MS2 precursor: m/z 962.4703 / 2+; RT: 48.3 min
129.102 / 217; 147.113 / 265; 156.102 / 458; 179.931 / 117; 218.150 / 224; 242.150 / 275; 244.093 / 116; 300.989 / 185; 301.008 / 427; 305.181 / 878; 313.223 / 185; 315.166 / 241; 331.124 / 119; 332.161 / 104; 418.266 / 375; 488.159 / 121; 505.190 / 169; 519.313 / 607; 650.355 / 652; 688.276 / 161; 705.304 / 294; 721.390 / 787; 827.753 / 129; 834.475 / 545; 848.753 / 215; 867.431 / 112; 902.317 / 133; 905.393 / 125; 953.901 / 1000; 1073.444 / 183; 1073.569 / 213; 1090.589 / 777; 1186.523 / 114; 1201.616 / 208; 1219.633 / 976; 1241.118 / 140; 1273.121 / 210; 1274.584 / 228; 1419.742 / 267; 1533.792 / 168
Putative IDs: {"SSSENK[Lactyl]EQQLAMTLSAK": "about even, 45%", "SSSENK[Lactyl]EQQLAMTISAK": "about even, 45%"}
These differ only by I and L, which have the same mass.
Measured neutral mass: 1922.926 Da
Annotated peaks, taking the likeliest candidate:
y1-H2O 129.102
y1 147.113
y2 218.150
int QL 242.150
b3-H2O 244.093
y3 305.181
int NK[Lactyl] 315.166
int SEN 331.124
y4 418.266
b5-NH3 488.159
b5 505.190
y5 519.313
y6 650.355
b6-NH3 688.276
b6 705.304
y7 721.390
y8 834.475
b9-NH3 1073.444
y10-NH3 1073.569
y10 1090.589
b10-NH3 1186.523
y11-H2O 1201.616
y11 1219.633
b11 1274.584
y12 1419.742
y13 1533.792

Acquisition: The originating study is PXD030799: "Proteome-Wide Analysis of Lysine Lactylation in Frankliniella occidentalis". Source organism: Frankliniella sp. BIOUG14947-G11. Sample details: material: whole insect; extract: anti-lactyllysine immunoaffinity enrichment. Peptides were produced with trypsin as the protease. Fragmentation by HCD; spectra measured on Q Exactive HF.